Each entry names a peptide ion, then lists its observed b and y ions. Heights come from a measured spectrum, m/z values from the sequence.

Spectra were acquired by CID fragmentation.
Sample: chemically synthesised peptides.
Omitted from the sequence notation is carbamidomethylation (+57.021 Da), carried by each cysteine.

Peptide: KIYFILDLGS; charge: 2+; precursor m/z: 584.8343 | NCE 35
242.186/4 b_2
276.155/4 y_3
333.205/1 b_5++
391.182/27 y_4
405.250/10 b_3
447.260/3 b_7++
504.266/89 y_5
532.313/62 b_9++
552.318/19 b_4
617.350/12 y_6
665.402/100 b_5
764.419/13 y_7
778.486/54 b_6
893.513/24 b_7
927.482/8 y_8
1006.597/38 b_8
1040.566/3 y_9
1063.619/14 b_9

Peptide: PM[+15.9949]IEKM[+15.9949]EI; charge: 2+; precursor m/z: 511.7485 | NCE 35
245.095/42 b_2
261.145/5 y_2
268.641/2 y_4++
308.162/3 b_5++
333.162/1 y_5++
358.180/22 b_3
381.680/11 b_6++
408.180/20 y_3
446.201/100 b_7++
463.222/7 y_7++
487.222/40 b_4
536.275/15 y_4
615.317/23 b_5
665.317/21 y_5
762.352/13 b_6
778.401/80 y_6
891.395/15 b_7
925.437/9 y_7

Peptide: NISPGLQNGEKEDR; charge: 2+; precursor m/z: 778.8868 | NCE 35
228.134/3 b_2
290.146/6 y_2
315.166/3 b_3
412.219/1 b_4
419.188/3 y_3
424.199/1 y_7++
469.241/1 b_5
488.228/1 y_8++
544.770/2 y_9++
547.283/7 y_4
573.281/4 y_10++
582.325/3 b_6
621.807/100 y_11++
634.318/1 b_12++
665.323/88 y_12++
676.326/2 y_5
691.831/1 b_13++
710.383/1 b_7
721.865/9 y_13++
733.348/7 y_6
824.426/2 b_8
847.390/7 y_7
975.449/7 y_8
1010.490/1 b_10
1088.533/2 y_9
1138.585/1 b_11
1145.555/4 y_10
1242.607/27 y_11
1267.628/5 b_12
1329.639/8 y_12
1382.655/6 b_13
1442.723/1 y_13

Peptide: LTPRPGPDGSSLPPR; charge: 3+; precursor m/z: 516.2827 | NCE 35
175.119/2 y_1
185.116/1 y_3++
215.139/9 b_2
241.658/1 y_4++
272.172/2 y_2
283.176/1 b_5++
285.174/1 y_5++
312.192/4 b_3
357.201/1 y_7++
360.214/1 b_7++
369.224/8 y_3
417.727/1 b_8++
446.238/3 b_9++
463.241/2 y_9++
468.293/3 b_4
482.309/5 y_4
489.754/7 b_10++
491.751/1 y_10++
533.270/3 b_11++
540.278/3 y_11++
565.346/1 b_5
569.341/2 y_5
589.812/5 b_12++
618.328/1 y_12++
622.367/1 b_6
638.338/1 b_13++
656.373/1 y_6
666.855/100 y_13++
713.394/1 y_7
717.378/2 y_14++
719.420/1 b_7
828.421/1 y_8
834.447/1 b_8
891.468/1 b_9
925.474/1 y_9
978.500/1 b_10
1065.532/1 b_11
1079.548/1 y_11